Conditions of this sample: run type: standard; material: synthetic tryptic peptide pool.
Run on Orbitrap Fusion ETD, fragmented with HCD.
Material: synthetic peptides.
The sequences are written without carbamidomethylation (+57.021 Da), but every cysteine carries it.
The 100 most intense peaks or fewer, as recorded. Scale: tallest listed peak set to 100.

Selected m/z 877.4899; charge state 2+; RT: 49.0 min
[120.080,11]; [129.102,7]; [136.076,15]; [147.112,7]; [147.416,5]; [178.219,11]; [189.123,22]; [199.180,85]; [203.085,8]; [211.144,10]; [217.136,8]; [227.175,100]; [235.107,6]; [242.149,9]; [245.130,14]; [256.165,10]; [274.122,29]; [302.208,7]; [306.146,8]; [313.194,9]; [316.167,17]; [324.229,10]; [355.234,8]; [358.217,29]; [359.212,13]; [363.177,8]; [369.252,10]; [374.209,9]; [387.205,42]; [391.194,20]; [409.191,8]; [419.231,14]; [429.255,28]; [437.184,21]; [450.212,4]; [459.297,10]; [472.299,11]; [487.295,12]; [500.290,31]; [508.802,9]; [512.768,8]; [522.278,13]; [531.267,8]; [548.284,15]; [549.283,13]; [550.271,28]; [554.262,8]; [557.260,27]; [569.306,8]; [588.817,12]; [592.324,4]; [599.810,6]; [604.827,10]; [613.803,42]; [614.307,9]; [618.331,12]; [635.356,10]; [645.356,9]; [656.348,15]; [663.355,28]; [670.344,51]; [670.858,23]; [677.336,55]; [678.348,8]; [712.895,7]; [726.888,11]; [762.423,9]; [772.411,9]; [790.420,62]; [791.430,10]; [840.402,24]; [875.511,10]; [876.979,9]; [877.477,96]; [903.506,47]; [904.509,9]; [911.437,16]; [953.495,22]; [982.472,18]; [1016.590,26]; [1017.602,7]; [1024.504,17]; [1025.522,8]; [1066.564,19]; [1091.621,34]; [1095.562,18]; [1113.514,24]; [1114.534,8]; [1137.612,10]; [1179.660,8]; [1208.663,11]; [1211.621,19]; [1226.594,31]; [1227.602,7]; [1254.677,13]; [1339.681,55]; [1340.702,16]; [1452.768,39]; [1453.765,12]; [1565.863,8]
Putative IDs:
#1 IIMAAYPAGHSVQLILG - 99%
Elemental formula: C81H132N20O21S
Theoretical neutral mass: 1752.9597 Da
Explained intensity: 47%
Bond coverage: 10 of 16
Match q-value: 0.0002
Residues the ladder does not order: P7-H10, S11-V12, L16-G17
Peak annotations: 227.18 (b2), 877.48 (p^2), 199.18 (a2), 1339.68 (b13), 670.34 (b13^2), 387.21 (internal IMAA), 1452.77 (b14), 1091.62 (y11), 500.29 (b5), 274.12 (internal MAA), 358.22 (b3), 663.36 (b6), 429.26 (b4), 189.12 (y2), 437.18 (internal MAAY), 1211.62 (b12), 316.17 (internal IMA), 1340.70 (b13 isotope), 136.08 (imm. Y), 1254.68 (y12), 549.28 (internal PAGHSV), 1453.77 (b14 isotope), 472.30 (a5), 726.89 (b14^2), 635.36 (a6), 1565.86 (b15), 306.15 (internal AAY), 363.18 (internal PAGH), 1025.52 (b10), 355.23 (internal QLI), 302.21 (y3), 450.21 (internal PAGHS)